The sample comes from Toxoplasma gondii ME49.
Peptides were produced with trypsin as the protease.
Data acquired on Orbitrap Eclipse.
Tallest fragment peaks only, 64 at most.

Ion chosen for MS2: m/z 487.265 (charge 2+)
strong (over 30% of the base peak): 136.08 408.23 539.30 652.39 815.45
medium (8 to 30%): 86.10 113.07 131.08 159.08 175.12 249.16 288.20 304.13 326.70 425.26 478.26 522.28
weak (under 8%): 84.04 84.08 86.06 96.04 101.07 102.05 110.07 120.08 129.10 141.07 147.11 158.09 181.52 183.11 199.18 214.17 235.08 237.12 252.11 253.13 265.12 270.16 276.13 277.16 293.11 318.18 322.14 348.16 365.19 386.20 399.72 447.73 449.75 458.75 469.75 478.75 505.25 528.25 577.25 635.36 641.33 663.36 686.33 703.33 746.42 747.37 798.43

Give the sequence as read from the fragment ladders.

Precursor neutral mass is 972.515 Da (m/z 487.265, charge state 2+).

y ladder from the C-terminus, baseline water + proton = 19.018:
y1 175.12: +156.10 = R
y2 288.20: +113.08 = L/I
y3 425.26: +137.06 = H
y4 539.30: +114.04 = N
y5 652.39: +113.09 = L/I
y6 815.45: +163.06 = Y
MH+ - last y ion: 158.07 = a mass that would fit A + S, or G + T

For the b series, read from the N-terminus and start from a proton (1.007):
b2 159.08: +158.07 = a mass that would fit A + S, or G + T
b3 322.14: +163.06 = Y
b? 686.33: +364.19 = a stretch of undetermined residues
The last b ion falls 269.18 short of MH+ minus water, which corresponds to a mass that would fit L/I + R

Result: {158.07}YLNHLR, incomplete where a mass is shown. L is written for L/I.

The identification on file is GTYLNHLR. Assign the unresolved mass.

158.07: GT, 158.069 by calculation
Whole peptide: calculated 972.514 Da, measured 972.515.

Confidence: 99%
Annotated peaks: 175.12 -> y1 | 288.20 -> y2 | 425.26 -> y3 | 539.30 -> y4 | 270.16 -> y4++ | 652.39 -> y5 | 326.70 -> y5++ | 815.45 -> y6 | 408.23 -> y6++ | 458.75 -> y7++ | 159.08 -> b2 | 322.14 -> b3 | 686.33 -> b6 | 158.09 -> y1-NH3 | 522.28 -> y4-NH3 | 635.36 -> y5-NH3 | 318.18 -> y5-NH3++ | 798.43 -> y6-NH3 | 399.72 -> y6-NH3++ | 449.75 -> y7-H2O++ | 141.07 -> b2-H2O | 304.13 -> b3-H2O | 131.08 -> a2 | 478.26 -> precursor-H2O++ | 478.75 -> precursor-NH3++ | 237.12 -> internal-TY-CO | 249.16 -> internal-YL-CO | 252.11 -> internal-NH | 265.12 -> internal-TY | 277.16 -> internal-YL | 365.19 -> internal-LNH | 528.25 -> internal-YLNH | 86.10 -> immonium L/I | 110.07 -> immonium H | 136.08 -> immonium Y